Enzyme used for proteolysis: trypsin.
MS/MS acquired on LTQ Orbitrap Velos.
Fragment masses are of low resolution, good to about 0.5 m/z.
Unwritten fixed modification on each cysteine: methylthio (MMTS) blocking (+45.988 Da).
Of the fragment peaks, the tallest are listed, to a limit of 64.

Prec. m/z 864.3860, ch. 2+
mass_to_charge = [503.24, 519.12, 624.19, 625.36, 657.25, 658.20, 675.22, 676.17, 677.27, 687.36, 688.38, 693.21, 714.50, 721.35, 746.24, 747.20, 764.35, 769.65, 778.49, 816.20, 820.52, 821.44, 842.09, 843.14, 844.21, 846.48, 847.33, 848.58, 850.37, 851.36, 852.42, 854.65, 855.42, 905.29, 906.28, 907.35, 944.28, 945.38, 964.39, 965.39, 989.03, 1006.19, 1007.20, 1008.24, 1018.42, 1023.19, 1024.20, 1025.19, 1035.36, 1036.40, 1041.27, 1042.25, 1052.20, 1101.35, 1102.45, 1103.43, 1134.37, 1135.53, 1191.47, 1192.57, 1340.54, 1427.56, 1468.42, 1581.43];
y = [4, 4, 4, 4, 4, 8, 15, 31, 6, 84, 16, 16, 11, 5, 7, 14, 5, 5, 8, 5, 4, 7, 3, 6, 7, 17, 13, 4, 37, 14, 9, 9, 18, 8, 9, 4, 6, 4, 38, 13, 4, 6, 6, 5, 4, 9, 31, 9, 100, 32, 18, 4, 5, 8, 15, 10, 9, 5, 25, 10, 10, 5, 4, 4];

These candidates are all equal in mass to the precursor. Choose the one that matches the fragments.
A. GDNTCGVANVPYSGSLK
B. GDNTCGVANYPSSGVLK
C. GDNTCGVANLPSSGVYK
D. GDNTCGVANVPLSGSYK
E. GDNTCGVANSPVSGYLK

B, namely GDNTCGVANYPSSGVLK.

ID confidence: 99%
Peak labels: 503.24 -> y5, 519.12 -> b5-H2O, 675.22 -> b7-H2O, 676.17 -> b7-NH3, 677.27 -> b7-NH3 M+1, 687.36 -> y7, 688.38 -> y7 M+1, 693.21 -> b7, 721.35 -> y14++, 746.24 -> b8-H2O, 747.20 -> b8-NH3, 778.49 -> y15++, 850.37 -> y8, 851.36 -> y8 M+1, 855.42 -> p-H2O++, 964.39 -> y9, 965.39 -> y9 M+1, 1018.42 -> y10-NH3, 1023.19 -> b10-H2O, 1024.20 -> b10-NH3, 1025.19 -> b10-NH3 M+1, 1035.36 -> y10, 1036.40 -> y10 M+1, 1041.27 -> b10, 1042.25 -> b10 M+1, 1191.47 -> y12, 1192.57 -> y12 M+1, 1340.54 -> y13, 1468.42 -> b15, 1581.43 -> b16